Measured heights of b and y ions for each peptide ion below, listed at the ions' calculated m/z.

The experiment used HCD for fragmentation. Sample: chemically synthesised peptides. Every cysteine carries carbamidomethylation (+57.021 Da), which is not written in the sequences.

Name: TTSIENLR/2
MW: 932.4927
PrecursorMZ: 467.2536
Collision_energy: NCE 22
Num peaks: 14
203.1026 44 b2
266.1479 1 y4^2
288.2030 1 y2
290.1347 3 b3
322.6899 1 y5^2
366.2060 6 y6^2
402.2459 6 y3
403.2187 1 b4
416.7298 7 y7^2
531.2885 26 y4
644.3726 15 y5
731.4046 100 y6
759.3883 1 b7
832.4523 4 y7

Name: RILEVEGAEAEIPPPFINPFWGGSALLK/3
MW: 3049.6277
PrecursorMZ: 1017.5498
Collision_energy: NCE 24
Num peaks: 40
147.1128 1 y1
260.1969 1 y2
383.2765 1 b3
434.7480 1 b8^2
499.2693 4 b9^2
512.3191 1 b4
534.7878 5 b10^2
538.3004 1 y10^2
588.3715 1 y6
595.3218 1 y11^2
599.3091 11 b11^2
611.3875 1 b5
645.3930 1 y7
655.8512 3 b12^2
704.3776 2 b13^2
740.4301 1 b6
752.9039 1 b14^2
773.9245 2 y14^2
797.4516 1 b7
822.4509 5 y15^2
831.4723 1 y8
868.4887 1 b8
870.9772 100 y16^2
874.9645 1 b16^2
927.5193 2 y17^2
931.5065 1 b17^2
978.5407 1 y9
988.5280 1 b18^2
997.5313 3 b9
1068.5684 1 b10
1075.5935 3 y10
1110.5886 1 b20^2
1189.6365 2 y11
1197.6110 12 b11
1302.7205 1 y12
1310.6951 39 b12
1407.7478 1 b13
1546.8417 1 y14
1643.8944 3 y15
1740.9471 8 y16

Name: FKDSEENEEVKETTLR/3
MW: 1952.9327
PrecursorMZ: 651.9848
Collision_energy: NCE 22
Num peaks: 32
175.1190 3 y1
276.1707 36 b2
288.2030 1 y2
374.2216 4 y6^2
389.2507 1 y3
391.1976 8 b3
423.7558 13 y7^2
478.2296 1 b4
488.2771 3 y8^2
490.2038 1 b8^2
490.2984 3 y4
552.7984 1 y9^2
554.7251 2 b9^2
604.2593 1 b10^2
607.2722 4 b5
609.8199 5 y10^2
619.3409 9 y5
668.3068 2 b11^2
674.3412 9 y11^2
732.8281 3 b12^2
736.3148 1 b6
738.8625 5 y12^2
747.4359 5 y6
782.3785 18 y13^2
839.8920 100 y14^2
846.5043 2 y7
890.4178 1 b15^2
903.9395 2 y15^2
975.5469 1 y8
979.4003 1 b8
1108.4429 3 b9
1207.5114 2 b10

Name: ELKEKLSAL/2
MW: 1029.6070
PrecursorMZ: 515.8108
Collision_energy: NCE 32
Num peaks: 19
132.1019 98 y1
203.1390 75 y2
243.1339 17 b2
290.1711 18 y3
371.2289 32 b3
394.7475 80 y7^2
403.2551 9 y4
414.7449 5 b7^2
450.2635 41 b8^2
451.2895 50 y8^2
500.2715 12 b4
531.3501 40 y5
628.3665 8 b5
660.3926 79 y6
741.4505 12 b6
788.4876 100 y7
828.4825 9 b7
899.5197 15 b8
901.5717 3 y8

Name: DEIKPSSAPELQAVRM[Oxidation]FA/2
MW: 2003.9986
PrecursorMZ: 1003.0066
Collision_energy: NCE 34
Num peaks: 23
245.0768 100 b2
358.1609 15 b3
486.2558 2 b4
540.2599 4 y4
583.3086 6 b5
589.3054 1 y10^2
639.3283 2 y5
670.3406 2 b6
710.3654 4 y6
757.3727 2 b7
760.3823 8 y14^2
811.4308 1 b15^2
824.4298 14 y15^2
828.4098 4 b8
838.4240 4 y7
880.9718 2 y16^2
945.4931 4 y17^2
951.5081 4 y8
1177.6034 21 y10
1248.6405 4 y11
1335.6726 3 y12
1422.7046 3 y13
1519.7573 13 y14

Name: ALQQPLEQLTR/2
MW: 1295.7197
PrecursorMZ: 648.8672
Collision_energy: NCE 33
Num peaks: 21
175.1190 5 y1
185.1284 17 b2
276.1666 6 y2
313.1870 21 b3
389.2507 5 y3
428.7480 14 y7^2
441.2456 5 b4
492.7773 1 y8^2
517.3093 11 y4
538.2984 1 b5
556.8066 1 y9^2
613.3486 1 y10^2
646.3519 9 y5
651.3824 1 b6
759.4359 5 y6
780.4250 1 b7
856.4887 100 y7
908.4836 1 b8
984.5472 19 y8
1021.5677 1 b9
1112.6058 6 y9

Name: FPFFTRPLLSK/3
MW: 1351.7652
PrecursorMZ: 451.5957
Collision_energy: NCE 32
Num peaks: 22
147.1128 24 y1
234.1448 39 y2
245.1284 34 b2
279.1865 1 y5^2
347.2289 7 y3
357.2371 1 y6^2
392.1969 4 b3
398.7107 1 b6^2
407.7609 10 y7^2
447.2371 1 b7^2
460.3130 1 y4
481.2951 64 y8^2
503.7791 1 b8^2
554.8293 100 y9^2
557.3657 11 y5
560.3211 2 b9^2
603.3557 42 y10^2
713.4669 4 y6
814.5145 20 y7
961.5829 30 y8
1006.5509 1 b8
1108.6514 15 y9

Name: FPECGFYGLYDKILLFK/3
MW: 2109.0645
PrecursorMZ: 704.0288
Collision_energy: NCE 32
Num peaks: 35
147.1128 76 y1
245.1284 31 b2
294.1812 100 y2
374.1711 20 b3
381.2678 16 y6^2
407.2653 39 y3
438.7813 8 y7^2
520.3494 32 y4
534.2017 6 b4
576.8550 10 y9^2
591.2231 30 b5
605.3657 16 y10^2
686.8974 17 y11^2
738.2916 29 b6
760.4316 9 y12^2
761.5284 19 y6
788.9423 28 y13^2
795.8685 16 b13^2
852.4105 14 b14^2
868.9576 53 y14^2
876.5553 39 y7
901.3549 8 b7
908.9526 4 b15^2
933.4789 37 y15^2
958.3763 36 b8
982.0053 20 y16^2
982.4868 26 b16^2
1039.6187 45 y8
1071.4604 23 b9
1152.7028 4 y9
1209.7241 18 y10
1234.5238 8 b10
1349.5507 11 b11
1372.7875 10 y11
1576.8773 2 y13

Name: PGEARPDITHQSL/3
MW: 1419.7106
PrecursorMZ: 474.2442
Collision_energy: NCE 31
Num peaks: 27
110.0706 100 imm H
132.1019 26 y1
155.0815 27 b2
219.1339 40 y2
256.1348 11 b5^2
284.1241 8 b3
347.1925 16 y3
355.1612 1 b4
362.1747 22 b7^2
418.7167 8 b8^2
455.7351 2 y8^2
469.2405 34 b9^2
484.2514 9 y4
511.2623 5 b5
537.7700 62 b10^2
569.3042 15 y10^2
585.2991 5 y5
601.7993 21 b11^2
633.8255 13 y11^2
645.3153 7 b12^2
662.3362 88 y12^2
698.3832 4 y6
723.3420 8 b7
836.4261 8 b8
910.4629 4 y8
937.4738 30 b9
1074.5327 3 b10

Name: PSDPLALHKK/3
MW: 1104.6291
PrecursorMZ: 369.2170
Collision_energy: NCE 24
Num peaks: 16
147.1128 28 y1
185.0921 14 b2
263.1790 17 y4^2
275.2078 11 y2
300.1190 41 b3
397.1718 51 b4
403.7660 100 y7^2
412.2667 35 y3
461.2794 12 y8^2
504.7955 43 y9^2
510.2558 22 b5
525.3508 32 y4
581.2930 24 b6
596.3879 57 y5
709.4719 15 y6
806.5247 10 y7

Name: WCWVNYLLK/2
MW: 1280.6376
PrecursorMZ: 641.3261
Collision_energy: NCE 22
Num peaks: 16
147.1128 10 y1
260.1969 9 y2
347.1172 63 b2
373.2809 5 y3
468.2711 1 y7^2
533.1965 8 b3
536.3442 5 y4
548.2864 10 y8^2
650.3872 19 y5
746.3079 1 b5
749.4556 28 y6
909.3712 2 b6
935.5349 100 y7
1022.4553 2 b7
1095.5656 19 y8
1135.5393 4 b8

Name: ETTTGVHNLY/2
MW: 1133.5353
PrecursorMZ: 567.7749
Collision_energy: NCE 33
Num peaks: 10
182.0812 100 y1
231.0975 17 b2
295.1652 6 y2
409.2082 8 y3
546.2671 36 y4
645.3355 8 y5
702.3569 30 y6
803.4046 30 y7
840.3846 9 b8
904.4523 33 y8

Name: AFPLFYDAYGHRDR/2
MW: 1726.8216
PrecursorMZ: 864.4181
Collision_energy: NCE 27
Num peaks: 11
175.1190 88 y1
290.1459 7 y2
316.1656 10 b3
429.2496 7 b4
437.7176 57 y7^2
576.3181 6 b5
650.2969 9 y10^2
755.3653 100 y12^2
854.4083 21 b7
874.4278 80 y7
1553.7172 33 b13